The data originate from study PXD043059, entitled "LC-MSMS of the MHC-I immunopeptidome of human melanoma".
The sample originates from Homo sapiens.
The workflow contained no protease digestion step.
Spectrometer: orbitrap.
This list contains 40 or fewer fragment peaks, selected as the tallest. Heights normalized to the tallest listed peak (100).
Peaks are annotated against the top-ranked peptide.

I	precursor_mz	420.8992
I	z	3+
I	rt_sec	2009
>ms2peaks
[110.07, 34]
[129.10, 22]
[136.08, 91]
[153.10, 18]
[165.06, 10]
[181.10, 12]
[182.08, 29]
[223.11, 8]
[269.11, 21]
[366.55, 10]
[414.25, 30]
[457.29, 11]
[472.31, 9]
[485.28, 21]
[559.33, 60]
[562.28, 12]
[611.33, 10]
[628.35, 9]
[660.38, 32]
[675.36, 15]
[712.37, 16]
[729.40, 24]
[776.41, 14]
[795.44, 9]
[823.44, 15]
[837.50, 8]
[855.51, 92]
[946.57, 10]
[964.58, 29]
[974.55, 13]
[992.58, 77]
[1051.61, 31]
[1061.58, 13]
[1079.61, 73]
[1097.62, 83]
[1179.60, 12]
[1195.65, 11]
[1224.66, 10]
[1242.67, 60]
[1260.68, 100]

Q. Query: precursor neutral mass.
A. It is 1259.676 Da, since (m/z − 1.00728) × 3 gives that value.

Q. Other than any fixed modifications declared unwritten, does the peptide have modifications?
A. No, none.

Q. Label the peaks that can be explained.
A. 110.07 -> immonium H, 136.08 -> immonium Y, 182.08 -> y1, 269.11 -> y2, 414.25 -> b4, 457.29 -> a5, 485.28 -> b5, 562.28 -> y4, 675.36 -> y5, 776.41 -> y6, 837.50 -> b8-H2O, 855.51 -> b8, 964.58 -> a9, 992.58 -> b9, 1079.61 -> b10, 1260.68 -> prec

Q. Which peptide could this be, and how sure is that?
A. RSLGATLRHSY (prob. 99%)

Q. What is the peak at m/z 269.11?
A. m/z 269.11 represents y2, namely the last 2 residues (SY), charge 1+.

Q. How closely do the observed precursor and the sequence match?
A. The theoretical value, m/z 420.8984, yields a relative error of +1.8 ppm.

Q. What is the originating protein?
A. Delayed-rectifier potassium channel regulatory subunit KCNS3 (KCNS3, Q9BQ31), residues 311 to 321.